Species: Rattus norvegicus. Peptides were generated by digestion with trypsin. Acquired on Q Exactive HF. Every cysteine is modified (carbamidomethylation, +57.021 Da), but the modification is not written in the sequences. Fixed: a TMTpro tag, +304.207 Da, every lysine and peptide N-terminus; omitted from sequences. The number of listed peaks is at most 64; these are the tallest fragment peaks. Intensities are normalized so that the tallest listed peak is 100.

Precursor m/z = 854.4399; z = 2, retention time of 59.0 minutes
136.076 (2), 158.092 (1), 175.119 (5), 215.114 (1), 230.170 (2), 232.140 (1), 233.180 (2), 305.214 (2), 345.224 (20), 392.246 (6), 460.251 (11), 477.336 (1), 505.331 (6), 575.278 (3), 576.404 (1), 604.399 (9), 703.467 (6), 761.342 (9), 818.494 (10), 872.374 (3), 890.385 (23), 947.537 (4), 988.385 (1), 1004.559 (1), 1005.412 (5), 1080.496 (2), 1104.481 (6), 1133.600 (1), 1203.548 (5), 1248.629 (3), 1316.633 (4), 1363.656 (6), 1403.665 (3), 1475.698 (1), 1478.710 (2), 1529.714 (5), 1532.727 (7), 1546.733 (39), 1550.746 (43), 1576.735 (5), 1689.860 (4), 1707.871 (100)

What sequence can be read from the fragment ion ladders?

Neutral precursor mass: 1706.865 Da, from m/z 854.4399 at charge 2+.

With water plus a proton (19.018) as the starting point, the y ladder from the C-terminus reads:
y1 175.119: +156.101 = R
y2 232.140: +57.021 = G
y3 345.224: +113.084 = L/I
y4 460.251: +115.027 = D
y5 575.278: +115.027 = D
y ion 761.342: +186.064 = tentatively W, or A + D, or E + G, order unknown
y ion 890.385: +129.043 = E
y ion 1005.412: +115.027 = D
y ion 1104.481: +99.069 = V
y ion 1203.548: +99.067 = V
y ion 1316.633: +113.085 = L/I
From: last y ion; to: whole peptide (MH+); difference: 391.24 = S with the terminal +304.21

b fragments, read from the N-terminus, starting with one proton (1.007):
b1 392.246: +391.239 = S with the terminal +304.21
b2 505.331: +113.085 = L/I
b3 604.399: +99.068 = V
b4 703.467: +99.068 = V
b5 818.494: +115.027 = D
b6 947.537: +129.043 = E
b7 1004.559: +57.022 = G
b8 1133.600: +129.041 = E
b9 1248.629: +115.029 = D
b10 1363.656: +115.027 = D
From the last b ion to the whole peptide (MH+, less water): 326.21 = an unread stretch

The peptide that matches is SLVVDEGEDDLGR, with a calculated mass of 1706.865 Da. Caveat: nothing in these steps tells L from I.

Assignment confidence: very high, 99%
Marked peaks: {"precursor": 1707.87, "y(8)": 890.39, "y(3)": 345.22, "y(4)": 460.25, "b(5)": 818.49, "b(3)": 604.40, "y(7)": 761.34, "y(10)": 1104.48, "b(2)": 505.33, "b(10)": 1363.66, "b(1)": 392.25, "b(4)": 703.47, "y(11)": 1203.55, "y(9)": 1005.41, "y(1)": 175.12, "y(12)": 1316.63, "b(6)": 947.54, "y(5)": 575.28, "b(9)": 1248.63, "y(8)-H2O": 872.37, "whole tag": 305.21, "y(1)-NH3": 158.09, "a(3)": 576.40, "y(2)": 232.14, "b(8)": 1133.60, "y(2)-NH3": 215.11, "a(2)": 477.34, "y(9)-NH3": 988.39, "b(7)": 1004.56}